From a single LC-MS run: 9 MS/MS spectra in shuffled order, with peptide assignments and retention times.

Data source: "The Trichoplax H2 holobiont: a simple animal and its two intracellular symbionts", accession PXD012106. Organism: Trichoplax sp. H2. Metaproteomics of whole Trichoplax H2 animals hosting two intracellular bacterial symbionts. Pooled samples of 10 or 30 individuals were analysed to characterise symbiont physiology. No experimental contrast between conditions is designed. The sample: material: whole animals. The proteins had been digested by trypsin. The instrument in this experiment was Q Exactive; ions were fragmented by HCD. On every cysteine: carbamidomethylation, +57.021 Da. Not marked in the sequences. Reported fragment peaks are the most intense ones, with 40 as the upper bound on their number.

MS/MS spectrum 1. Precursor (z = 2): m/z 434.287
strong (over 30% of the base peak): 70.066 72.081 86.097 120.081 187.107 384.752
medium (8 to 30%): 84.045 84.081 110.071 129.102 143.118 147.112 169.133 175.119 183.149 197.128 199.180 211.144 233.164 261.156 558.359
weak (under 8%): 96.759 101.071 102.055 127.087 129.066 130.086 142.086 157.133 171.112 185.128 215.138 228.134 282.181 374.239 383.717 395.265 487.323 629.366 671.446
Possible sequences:
  VPLAILNK	99%
Assignments: imm P 70.066, imm V 72.081, imm K-NH3 84.081, imm L/I 86.097, y1-H2O 129.102, y1-NH3 130.086, y1 147.112, int LA-CO 157.133, a2 169.133, int PL-CO 183.149, int LA 185.128, b2 197.128, int PL 211.144, int LN 228.134, y2 261.156, int PLA 282.181, y3 374.239, y7++ 384.752, int PLAI 395.265, y4 487.323, y5 558.359, y6 671.446
Elution time: 153.2 minutes

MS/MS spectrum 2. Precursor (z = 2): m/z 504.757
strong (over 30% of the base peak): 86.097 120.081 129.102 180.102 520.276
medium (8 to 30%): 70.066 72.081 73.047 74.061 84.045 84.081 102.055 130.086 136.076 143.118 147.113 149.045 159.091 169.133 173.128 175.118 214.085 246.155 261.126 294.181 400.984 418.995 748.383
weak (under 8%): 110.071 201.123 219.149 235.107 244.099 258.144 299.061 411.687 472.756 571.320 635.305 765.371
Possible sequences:
  LM(ox)IDPFEK	98%
Assignments: imm P 70.066, imm E-H2O 84.045, imm K-NH3 84.081, imm L/I 86.097, imm E 102.055, imm F 120.081, y1-H2O 129.102, y1-NH3 130.086, y1 147.113, y2-H2O 258.144, b2 261.126, precursor-CH4SO++ 472.756, y4 520.276, y5 635.305, y6 748.383
Elution time: 179.5 minutes

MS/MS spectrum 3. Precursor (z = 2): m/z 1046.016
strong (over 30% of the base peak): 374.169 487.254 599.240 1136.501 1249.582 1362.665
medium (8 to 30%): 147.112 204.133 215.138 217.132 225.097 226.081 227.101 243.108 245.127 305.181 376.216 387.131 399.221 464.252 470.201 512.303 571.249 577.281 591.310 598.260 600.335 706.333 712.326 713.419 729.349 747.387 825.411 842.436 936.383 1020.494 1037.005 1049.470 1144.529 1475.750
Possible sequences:
  QNPFELLISLDDDNTATGK	99%
Assignments: y1 147.112, y2 204.133, int PF-CO 217.132, b2-H2O 225.097, b2-NH3 226.081, b2 243.108, int PF 245.127, y3 305.181, int PFE 374.169, y4 376.216, b4-NH3 470.201, int PFEL 487.254, y6 591.310, b5-H2O 598.260, b5-NH3 599.240, int PFELL 600.335, y7 706.333, b6-NH3 712.326, int PFELLI 713.419, b6 729.349, b7-NH3 825.411, b7 842.436, y9 936.383, precursor-H2O++ 1037.005, y10 1049.470, y11 1136.501, y12 1249.582, y13 1362.665, y14 1475.750
Likely co-fragmented peptide: AVIDLVESIEPESINYENVCLGITEEAK/3 at m/z 1045.52, with b4 399.221, b5 512.303, y5 577.281, y7 747.387, y9 1020.494
Elution time: 406.4 minutes

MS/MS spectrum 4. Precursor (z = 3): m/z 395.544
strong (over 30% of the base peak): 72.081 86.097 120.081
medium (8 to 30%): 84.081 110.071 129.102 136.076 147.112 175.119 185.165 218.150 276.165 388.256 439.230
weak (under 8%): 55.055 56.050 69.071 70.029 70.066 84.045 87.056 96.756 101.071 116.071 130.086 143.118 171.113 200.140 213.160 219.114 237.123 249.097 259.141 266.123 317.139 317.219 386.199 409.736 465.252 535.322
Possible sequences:
  QHQANAFAVAK	99%
Assignments: imm V 72.081, imm Q-NH3 84.045, imm K-NH3 84.081, imm N 87.056, a1 101.071, imm H 110.071, imm F 120.081, y1-H2O 129.102, y1-NH3 130.086, y1 147.112, y2-H2O 200.140, y2 218.150, b2-NH3 249.097, b2 266.123, b6-NH3++ 317.139, y3 317.219, y4 388.256, y5 535.322
Elution time: 50.4 minutes

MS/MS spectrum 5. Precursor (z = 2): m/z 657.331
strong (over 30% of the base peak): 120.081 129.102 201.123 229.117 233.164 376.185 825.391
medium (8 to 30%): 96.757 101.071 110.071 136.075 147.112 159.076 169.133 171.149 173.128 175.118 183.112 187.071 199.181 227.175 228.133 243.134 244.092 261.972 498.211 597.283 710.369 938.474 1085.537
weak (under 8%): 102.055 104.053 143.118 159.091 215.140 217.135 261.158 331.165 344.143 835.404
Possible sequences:
  DIFIDLVCYR	99%
Assignments: imm F 120.081, imm Y 136.075, y1 175.118, a2 201.123, b2 229.117, int IF-CO 233.164, int IF 261.158, b3 376.185, y3 498.211, y4 597.283, y5 710.369, y6 825.391, y7 938.474, y8 1085.537
Elution time: 388.6 minutes

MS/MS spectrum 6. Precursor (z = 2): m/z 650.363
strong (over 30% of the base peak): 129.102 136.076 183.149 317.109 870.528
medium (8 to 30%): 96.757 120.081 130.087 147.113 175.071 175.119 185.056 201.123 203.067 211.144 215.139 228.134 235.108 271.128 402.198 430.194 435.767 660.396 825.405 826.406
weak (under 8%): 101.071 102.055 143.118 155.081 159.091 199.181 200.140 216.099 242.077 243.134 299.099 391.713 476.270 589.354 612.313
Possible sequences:
  DSGGLPLAIESIK	99%
Assignments: imm E 102.055, y1-H2O 129.102, y1-NH3 130.087, y1 147.113, a2 175.071, int LP-CO 183.149, b2-H2O 185.056, int SI 201.123, b2 203.067, int LP 211.144, int IE-CO 215.139, int GGL 228.134, b3-H2O 242.077, int IE 243.134, b4-H2O 299.099, b4 317.109, a5 402.198, b5 430.194, y8++ 435.767, y4 476.270, y5 589.354, y6 660.396, y8 870.528
Elution time: 253.6 minutes

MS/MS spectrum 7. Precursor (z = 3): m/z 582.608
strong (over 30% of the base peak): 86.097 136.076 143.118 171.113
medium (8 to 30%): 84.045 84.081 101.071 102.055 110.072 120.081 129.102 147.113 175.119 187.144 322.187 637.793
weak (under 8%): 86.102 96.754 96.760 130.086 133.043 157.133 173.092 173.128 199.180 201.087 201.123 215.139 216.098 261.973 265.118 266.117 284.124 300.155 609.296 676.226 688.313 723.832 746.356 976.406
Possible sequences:
  GLEATIGQDDHSAEFR	99%
Assignments: imm E-H2O 84.045, imm L/I 86.097, imm Q 101.071, imm E 102.055, imm H 110.072, imm F 120.081, a2 143.118, b2 171.113, int AT 173.092, y1 175.119, int TI-CO 187.144, int EA 201.087, int TI 215.139, b3 300.155, y2 322.187, y5 609.296, y11++ 637.793, y12++ 688.313, y13++ 723.832, y6 746.356, y8 976.406
Elution time: 134.1 minutes

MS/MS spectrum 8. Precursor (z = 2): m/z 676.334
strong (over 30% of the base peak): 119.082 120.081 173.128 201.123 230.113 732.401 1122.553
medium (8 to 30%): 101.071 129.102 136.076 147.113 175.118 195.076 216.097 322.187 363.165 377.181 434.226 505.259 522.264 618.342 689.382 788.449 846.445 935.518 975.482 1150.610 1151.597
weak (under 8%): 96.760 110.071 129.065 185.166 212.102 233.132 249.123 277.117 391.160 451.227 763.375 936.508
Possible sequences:
  TQFENPIAEFR	99%
Assignments: imm Q 101.071, imm F 120.081, y1 175.118, b2-H2O 212.102, b2 230.113, y2 322.187, b3 377.181, int FEN 391.160, y3 451.227, y4 522.264, y6 732.401, y7 846.445, y8 975.482, y9 1122.553
Likely co-fragmented peptide: TVTNFVALATGEK/2 at m/z 675.87, with y1 147.113, b2 201.123, y4 434.226, y5 505.259, y6 618.342, y7 689.382, y8 788.449, y9 935.518, y11 1150.610
Elution time: 212.0 minutes

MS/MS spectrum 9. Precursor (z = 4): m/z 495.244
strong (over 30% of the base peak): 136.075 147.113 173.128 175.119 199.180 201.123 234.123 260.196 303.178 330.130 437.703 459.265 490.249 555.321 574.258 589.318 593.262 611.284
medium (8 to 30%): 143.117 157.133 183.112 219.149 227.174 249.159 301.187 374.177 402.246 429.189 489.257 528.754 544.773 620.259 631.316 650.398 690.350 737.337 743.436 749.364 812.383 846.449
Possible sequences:
  KPEGGMHHICIEVDDIK	99%
Assignments: y1 147.113, y2 260.196, int VDD 330.130, b8-NH3++ 429.189, b8++ 437.703, y4 490.249, b10++ 574.258, y5 589.318, b16+++ 611.284, b7 737.337, y14++ 812.383
Elution time: 389.0 minutes